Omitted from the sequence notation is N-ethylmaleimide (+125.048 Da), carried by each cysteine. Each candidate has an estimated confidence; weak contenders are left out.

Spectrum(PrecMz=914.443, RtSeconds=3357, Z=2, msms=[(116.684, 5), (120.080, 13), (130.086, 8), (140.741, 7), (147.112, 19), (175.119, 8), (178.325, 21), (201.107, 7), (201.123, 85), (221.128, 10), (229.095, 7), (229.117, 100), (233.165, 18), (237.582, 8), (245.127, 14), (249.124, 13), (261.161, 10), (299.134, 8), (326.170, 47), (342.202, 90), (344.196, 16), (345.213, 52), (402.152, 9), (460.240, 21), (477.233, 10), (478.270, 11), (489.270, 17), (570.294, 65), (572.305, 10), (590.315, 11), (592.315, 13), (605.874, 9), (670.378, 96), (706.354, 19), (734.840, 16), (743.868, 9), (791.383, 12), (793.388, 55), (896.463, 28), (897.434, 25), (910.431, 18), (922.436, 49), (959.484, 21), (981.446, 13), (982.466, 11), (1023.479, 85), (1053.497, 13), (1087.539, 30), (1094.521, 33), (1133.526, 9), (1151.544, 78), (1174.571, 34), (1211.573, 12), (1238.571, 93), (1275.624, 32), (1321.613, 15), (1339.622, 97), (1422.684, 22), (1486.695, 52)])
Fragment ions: y1 +K (147.112) | y4 +M(+15.99)AI (478.270) | y5 +N (592.315) | y6 +N (706.354) | y7 +S (793.388) | y8 +E (922.436) | y9 +T (1023.479) | y10 +A (1094.521) | y11 +G (1151.544) | y12 +S (1238.571) | y13 +T (1339.622) | y14 +F (1486.695) | b2 +DI (229.117) | b3 +I (342.202) | b4 +F (489.270) | b5 +T (590.315) | y1-NH3 (130.086) | y9-CH4SO (959.484) | y11-CH4SO (1087.539) | y11-H2O (1133.526) | y12-CH4SO (1174.571) | y13-CH4SO (1275.624) | y13-H2O (1321.613) | y14-CH4SO (1422.684) | y14-H2O++ (734.840) | y15-H2O++ (791.383) | b5-H2O (572.305) | a2 (201.123) | internal FT-CO (221.128) | internal NN (229.095) | internal IF-CO (233.165) | internal FT (249.124) | internal IF (261.161) | Imm-F (120.080)
Best hit: DIIFTSGATESNNM(+15.99)AIK
Probability correct: 99%
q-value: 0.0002 | Observed mass: 1826.871 Da | Residues the ladder does not order: D1-I2, M14-I16

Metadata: The study's record names Yarrowia lipolytica and Rhodotorula toruloides. Sample conditions: strain: IFO0880; material: cells; method: label-free data-dependent acquisition, Orbitrap Fusion Lumos. The digest was prepared with trypsin. Fragment ions were generated by HCD.